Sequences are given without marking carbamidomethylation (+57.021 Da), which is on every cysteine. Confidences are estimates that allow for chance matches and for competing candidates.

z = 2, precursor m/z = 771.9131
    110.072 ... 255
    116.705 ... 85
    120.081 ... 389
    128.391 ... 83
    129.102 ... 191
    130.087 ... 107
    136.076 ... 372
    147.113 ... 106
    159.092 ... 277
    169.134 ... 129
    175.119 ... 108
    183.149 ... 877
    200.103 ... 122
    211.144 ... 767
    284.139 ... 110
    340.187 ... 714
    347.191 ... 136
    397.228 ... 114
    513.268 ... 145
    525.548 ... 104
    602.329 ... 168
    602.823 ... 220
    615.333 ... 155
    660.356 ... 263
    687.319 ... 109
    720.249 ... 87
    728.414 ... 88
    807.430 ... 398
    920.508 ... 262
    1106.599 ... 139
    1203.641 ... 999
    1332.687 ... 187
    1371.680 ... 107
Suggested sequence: PLEPWLFAIEAEK, almost certain
Modified residues: none; Monoisotopic mass: 1541.8130 Da; Error: -0.9 ppm; Source protein: Nuclear exosome regulator NRDE2 (NRDE2, Q9H7Z3); Position in protein: 1030-1042; Organism: Homo sapiens; Observed mass: 1541.812 Da; Order taken from the database: P1-L2, A8-E10, A11-E12
Matched peaks:
y1	147.113
y3	347.191
y6	660.356
y7	807.430
y8	920.508
y9	1106.599
y10	1203.641
y10²⁺	602.329
y11	1332.687
b2	211.144
b3	340.187
y1-H2O	129.102
y1-NH3	130.087
a2	183.149
int. PW	284.139
int. PWLFA	615.333
int. PWLFAI	728.414
imm F	120.081
imm W	159.092

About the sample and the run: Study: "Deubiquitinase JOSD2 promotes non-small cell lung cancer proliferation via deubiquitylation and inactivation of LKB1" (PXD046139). Taxon: Homo sapiens. Conditions of this sample: material: cell lysate affinity pull-down. The peptides come from proteins digested with trypsin. Precursors were fragmented using HCD; instrument: Q Exactive Plus.